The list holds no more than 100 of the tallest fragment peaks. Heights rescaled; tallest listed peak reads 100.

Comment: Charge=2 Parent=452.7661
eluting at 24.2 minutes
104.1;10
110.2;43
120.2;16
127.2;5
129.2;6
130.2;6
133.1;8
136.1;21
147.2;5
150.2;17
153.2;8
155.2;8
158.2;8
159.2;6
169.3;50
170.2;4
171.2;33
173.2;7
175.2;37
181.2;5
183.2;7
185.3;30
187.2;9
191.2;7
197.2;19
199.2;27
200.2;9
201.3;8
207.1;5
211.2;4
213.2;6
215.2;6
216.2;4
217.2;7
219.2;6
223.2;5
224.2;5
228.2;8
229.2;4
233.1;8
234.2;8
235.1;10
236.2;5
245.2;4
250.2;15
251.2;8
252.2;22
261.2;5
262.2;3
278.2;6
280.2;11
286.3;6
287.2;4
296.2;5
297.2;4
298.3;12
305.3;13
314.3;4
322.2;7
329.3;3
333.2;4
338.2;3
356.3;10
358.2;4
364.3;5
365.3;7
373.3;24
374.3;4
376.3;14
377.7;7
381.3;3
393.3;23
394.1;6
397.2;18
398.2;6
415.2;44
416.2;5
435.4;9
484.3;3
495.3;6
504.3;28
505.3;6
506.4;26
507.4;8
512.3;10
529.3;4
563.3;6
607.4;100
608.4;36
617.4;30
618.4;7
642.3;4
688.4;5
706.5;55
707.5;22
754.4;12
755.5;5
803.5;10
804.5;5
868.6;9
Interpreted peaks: 175.2 [y_1 +R], 322.2 [y_2 +F], 393.3 [y_3 +A], 506.4 [y_4 +I], 607.4 [y_5 +T], 706.5 [y_6 +V], 803.5 [y_7 +P], 199.2 [b_2 +TP], 298.3 [b_3 +V], 512.3 [b_5 +TI], 158.2 [y_1-NH3], 305.3 [y_2-NH3], 376.3 [y_3-NH3], 181.2 [b_2-H2O], 280.2 [b_3-H2O], 381.3 [b_4-H2O], 171.2 [a_2], 120.2 [imm. F], 394.1 [y_3 isotope], 507.4 [y_4 isotope], 608.4 [y_5 isotope], 707.5 [y_6 isotope], 804.5 [y_7 isotope]
Likeliest peptide: TPVTIAFR (0.99)
Modified residues: none
Molecular formula: C42H69N11O11
Error: -0.2 ppm
Explained intensity: 40%
Source protein: Hypoxia up-regulated protein 1 (LOC551763, A0A7M7R7W3)
Position in protein: 63-70
Protein's organism: Apis mellifera
Order taken from the database: none

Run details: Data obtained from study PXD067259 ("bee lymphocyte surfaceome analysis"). This sample is of Apis mellifera origin. Conditions of this sample: material: hemocytes; extract: cell-surface tryptic shaving peptides. Protease: trypsin. Acquisition details: instrument Orbitrap Exploris 240, fragmentation HCD. Expect fragment mass errors of up to 0.5 m/z.